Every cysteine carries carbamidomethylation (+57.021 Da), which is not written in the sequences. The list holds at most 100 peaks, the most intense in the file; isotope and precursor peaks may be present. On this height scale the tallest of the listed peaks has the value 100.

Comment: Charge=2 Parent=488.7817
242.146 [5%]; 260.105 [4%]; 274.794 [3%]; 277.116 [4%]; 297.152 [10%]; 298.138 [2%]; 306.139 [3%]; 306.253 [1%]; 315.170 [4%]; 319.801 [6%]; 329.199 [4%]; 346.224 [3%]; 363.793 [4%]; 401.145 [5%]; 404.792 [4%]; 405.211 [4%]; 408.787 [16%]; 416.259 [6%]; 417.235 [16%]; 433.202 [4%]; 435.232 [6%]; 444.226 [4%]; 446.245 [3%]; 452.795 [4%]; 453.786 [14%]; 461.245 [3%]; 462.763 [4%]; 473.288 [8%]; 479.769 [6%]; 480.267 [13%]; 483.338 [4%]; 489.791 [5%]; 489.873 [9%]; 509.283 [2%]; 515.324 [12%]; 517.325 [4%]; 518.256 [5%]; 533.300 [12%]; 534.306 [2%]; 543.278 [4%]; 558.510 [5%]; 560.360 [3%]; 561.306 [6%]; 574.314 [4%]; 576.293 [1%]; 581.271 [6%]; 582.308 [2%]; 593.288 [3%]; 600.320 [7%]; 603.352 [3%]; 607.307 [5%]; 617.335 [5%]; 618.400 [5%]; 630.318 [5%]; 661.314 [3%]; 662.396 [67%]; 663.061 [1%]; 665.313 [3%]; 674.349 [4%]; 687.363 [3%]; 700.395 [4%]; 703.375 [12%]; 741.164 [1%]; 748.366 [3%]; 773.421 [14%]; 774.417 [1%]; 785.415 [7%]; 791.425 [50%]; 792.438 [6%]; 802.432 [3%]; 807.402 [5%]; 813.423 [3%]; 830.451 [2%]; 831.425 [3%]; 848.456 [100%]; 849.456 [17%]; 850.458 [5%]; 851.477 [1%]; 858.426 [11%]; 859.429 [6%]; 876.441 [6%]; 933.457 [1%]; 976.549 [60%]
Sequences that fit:
  KGEFVAAVR (confident, 99%)
Modifications: none
Calculated mass: 975.5502 Da
Intensity explained: 59%
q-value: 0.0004
Order not shown by the fragments: none
Assigned peaks: internal EF = 277.116 | b3-H2O = 297.152 | b3-NH3 = 298.138 | b3 = 315.170 | y4 = 416.259 | b4-H2O = 444.226 | precursor-H2O 2+ = 479.769 | precursor-NH3 2+ = 480.267 | y5 = 515.324 | b5 = 561.306 | y6 = 662.396 | b7 = 703.375 | y7-H2O = 773.421 | b8-NH3 = 785.415 | y7 = 791.425 | b8 = 802.432 | y8-H2O = 830.451 | y8-NH3 = 831.425 | y8 = 848.456 | y8 isotope = 849.456 | y8 2nd isotope = 850.458 | precursor = 976.549

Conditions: The sample was digested using trypsin. Data were collected on timsTOF Pro.